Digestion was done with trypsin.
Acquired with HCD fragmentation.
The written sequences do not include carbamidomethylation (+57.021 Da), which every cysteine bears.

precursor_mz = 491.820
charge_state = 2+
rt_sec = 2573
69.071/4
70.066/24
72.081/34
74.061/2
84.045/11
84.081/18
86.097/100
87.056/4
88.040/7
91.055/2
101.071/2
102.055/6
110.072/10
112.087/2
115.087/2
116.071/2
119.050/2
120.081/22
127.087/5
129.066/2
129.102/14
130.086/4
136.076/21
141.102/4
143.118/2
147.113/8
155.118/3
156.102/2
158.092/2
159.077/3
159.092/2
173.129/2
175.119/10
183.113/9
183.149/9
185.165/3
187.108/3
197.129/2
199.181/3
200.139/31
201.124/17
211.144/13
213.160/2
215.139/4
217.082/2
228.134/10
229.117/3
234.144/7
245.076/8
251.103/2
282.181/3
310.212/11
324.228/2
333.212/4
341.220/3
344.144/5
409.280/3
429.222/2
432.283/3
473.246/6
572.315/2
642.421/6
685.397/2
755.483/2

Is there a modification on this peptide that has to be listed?
No reportable modification.

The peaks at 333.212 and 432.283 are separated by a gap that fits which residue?
Between the peaks lies a gap of 99.071, matching valine (V), for which the residue mass is 99.068.

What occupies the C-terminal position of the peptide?
K = lysine.

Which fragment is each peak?
y(1) 147.113 | y(2) 234.144 | y(3) 333.212 | y(4) 432.283 | y(6) 642.421 | b(2) 228.134 | b(3) 341.220 | y(1)-H2O 129.102 | y(1)-NH3 130.086 | a(1) 87.056 | a(2) 200.139 | internal-LP-CO 183.149 | internal-IV-CO 185.165 | internal-VS 187.108 | internal-LP 211.144 | internal-IV 213.160 | internal-PIV 310.212 | internal-LLP 324.228 | internal-PIVV 409.280 | imm(P) 70.066 | imm(V) 72.081 | imm(K-NH3) 84.081 | imm(L/I) 86.097

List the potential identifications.
1. NLLPIVVSK: 0.99

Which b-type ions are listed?
b2 and b3.

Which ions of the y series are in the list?
y1, y2, y3, y4 and y6.

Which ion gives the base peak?
The m/z 86.097 peak is imm(L/I), meaning the immonium ion of leucine or isoleucine.

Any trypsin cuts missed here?
The peptide contains none.